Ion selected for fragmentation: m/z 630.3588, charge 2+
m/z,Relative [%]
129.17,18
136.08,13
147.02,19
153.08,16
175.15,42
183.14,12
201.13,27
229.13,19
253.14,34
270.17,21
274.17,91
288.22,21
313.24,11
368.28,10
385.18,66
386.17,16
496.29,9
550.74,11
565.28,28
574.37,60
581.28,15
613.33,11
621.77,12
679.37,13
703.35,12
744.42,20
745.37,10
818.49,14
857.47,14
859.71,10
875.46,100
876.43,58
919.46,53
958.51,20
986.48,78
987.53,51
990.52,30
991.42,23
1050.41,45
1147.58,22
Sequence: LRDPVYLEVR - 99%
Calculated mass: 1258.7034 Da; Precursor error: -0.3 ppm; Matched intensity: 61%; Neutral mass: 1258.703 Da; Specificity: one end was not made by the enzyme; Order not shown by the fragments: L1-R2, P4-V5
Interpreted peaks: Y immonium (136.08) | y1 (175.15) | b2-NH3 (253.14) | b2 (270.17) | y2 (274.17) | b3-NH3 (368.28) | b3 (385.18) | b5 (581.28) | y5 (679.37) | b6 (744.42) | b6 isotope (745.37) | b7 (857.47) | y7 (875.46) | y7 isotope (876.43) | a8 (958.51) | b8 (986.48) | b8 isotope (987.53) | y8 (990.52) | y8 isotope (991.42)

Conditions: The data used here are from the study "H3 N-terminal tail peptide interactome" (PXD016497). Source species: Xenopus laevis. Experimental condition: material: egg extract; extract: biotinylated H3.3 N-terminal tail peptide pull-down, streptavidin beads. The protease used was trypsin. Data were collected with HCD fragmentation on Orbitrap Fusion. Fragment tolerance: 0.5 m/z.